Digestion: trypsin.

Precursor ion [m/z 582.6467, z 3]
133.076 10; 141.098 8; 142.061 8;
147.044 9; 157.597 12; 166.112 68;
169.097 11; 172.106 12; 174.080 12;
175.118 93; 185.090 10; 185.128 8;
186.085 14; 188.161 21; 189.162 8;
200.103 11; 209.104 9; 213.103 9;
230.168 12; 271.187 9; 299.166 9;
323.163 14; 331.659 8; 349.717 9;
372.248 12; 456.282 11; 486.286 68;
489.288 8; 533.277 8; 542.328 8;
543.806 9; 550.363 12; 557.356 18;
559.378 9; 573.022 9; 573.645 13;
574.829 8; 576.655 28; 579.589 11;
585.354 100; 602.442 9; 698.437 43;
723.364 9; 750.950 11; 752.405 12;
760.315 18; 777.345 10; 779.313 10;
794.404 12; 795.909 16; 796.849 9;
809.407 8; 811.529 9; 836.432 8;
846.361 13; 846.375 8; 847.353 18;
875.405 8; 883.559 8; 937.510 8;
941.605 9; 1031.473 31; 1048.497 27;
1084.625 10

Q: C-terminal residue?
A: R = arginine.

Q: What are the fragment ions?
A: y(2)^2 (166.112), y(1) (175.118), int(LA) (185.128), int(AN) (186.085), tag ion (230.168), b(3) (486.286), y(4) (533.277), a(4) (557.356), b(4) (585.354), b(5) (698.437), y(13)^2 (723.364), y(6)-NH3 (760.315), y(6) (777.345), b(6) (811.529), y(7)-H2O (846.375), y(7)-NH3 (847.353), y(9)-NH3 (1031.473), y(9) (1048.497), b(9) (1084.625)

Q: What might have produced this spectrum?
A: [TMT6plex]-AANVLLASDESDRR
How sure: confident

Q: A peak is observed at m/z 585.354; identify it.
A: The peak at m/z 585.354 is assigned to b(4), which represents the first 4 residues (AANV), charge 1+.

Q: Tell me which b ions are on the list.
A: b3, b4, b5, b6 and b9.

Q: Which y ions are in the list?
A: y1, y2, y4, y6, y9 and y13.